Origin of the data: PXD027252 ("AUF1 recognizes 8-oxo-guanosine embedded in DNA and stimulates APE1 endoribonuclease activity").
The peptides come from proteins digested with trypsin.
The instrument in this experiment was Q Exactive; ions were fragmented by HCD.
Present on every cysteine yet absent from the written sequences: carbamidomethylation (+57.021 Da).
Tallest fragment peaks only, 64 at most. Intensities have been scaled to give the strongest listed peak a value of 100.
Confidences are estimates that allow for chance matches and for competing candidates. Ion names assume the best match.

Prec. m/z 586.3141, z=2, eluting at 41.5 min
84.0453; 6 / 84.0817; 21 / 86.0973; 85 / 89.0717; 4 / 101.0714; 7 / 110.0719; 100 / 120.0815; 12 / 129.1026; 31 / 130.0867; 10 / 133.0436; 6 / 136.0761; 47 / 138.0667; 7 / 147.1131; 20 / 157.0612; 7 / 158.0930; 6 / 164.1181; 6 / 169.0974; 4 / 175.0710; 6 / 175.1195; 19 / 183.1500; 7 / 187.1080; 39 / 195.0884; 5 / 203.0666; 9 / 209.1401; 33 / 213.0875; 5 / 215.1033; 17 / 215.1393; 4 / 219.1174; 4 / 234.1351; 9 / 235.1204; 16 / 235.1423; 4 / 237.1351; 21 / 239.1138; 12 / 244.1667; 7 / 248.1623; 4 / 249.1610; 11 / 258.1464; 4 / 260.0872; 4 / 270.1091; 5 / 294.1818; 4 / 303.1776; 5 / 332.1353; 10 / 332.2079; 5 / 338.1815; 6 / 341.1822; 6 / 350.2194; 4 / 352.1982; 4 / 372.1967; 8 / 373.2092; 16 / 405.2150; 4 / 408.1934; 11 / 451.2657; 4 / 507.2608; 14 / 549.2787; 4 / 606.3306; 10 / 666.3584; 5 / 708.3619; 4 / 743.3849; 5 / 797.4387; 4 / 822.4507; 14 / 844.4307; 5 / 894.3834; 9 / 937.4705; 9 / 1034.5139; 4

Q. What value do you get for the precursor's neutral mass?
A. Mass (neutral) 1170.614 Da, computed as (m/z − 1.00728) × 2.

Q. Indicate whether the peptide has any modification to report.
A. No.

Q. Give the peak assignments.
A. 147.1131 [y1]; 248.1623 [y2]; 408.1934 [y3]; 507.2608 [y4]; 606.3306 [y5]; 743.3849 [y6]; 372.1967 [y6^2]; 844.4307 [y7]; 215.1033 [b2]; 129.1026 [y1-H2O]; 130.0867 [y1-NH3]; 187.1080 [a2]; 209.1401 [HV-CO internal]; 215.1393 [IT internal]; 237.1351 [HV internal]; 239.1138 [TH internal]; 338.1815 [THV internal]; 352.1982 [ITH internal]; 451.2657 [VITH internal]; 84.0817 [immonium K-NH3]; 86.0973 [immonium L/I]; 110.0719 [immonium H]; 133.0436 [immonium C(cam)]

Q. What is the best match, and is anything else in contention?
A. DVITHVVCTK - secure, 99%

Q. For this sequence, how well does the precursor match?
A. The theoretical m/z is 586.3106, which gives an error of +5.9 ppm.

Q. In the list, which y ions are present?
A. y1, y2, y3, y4, y5, y6 and y7.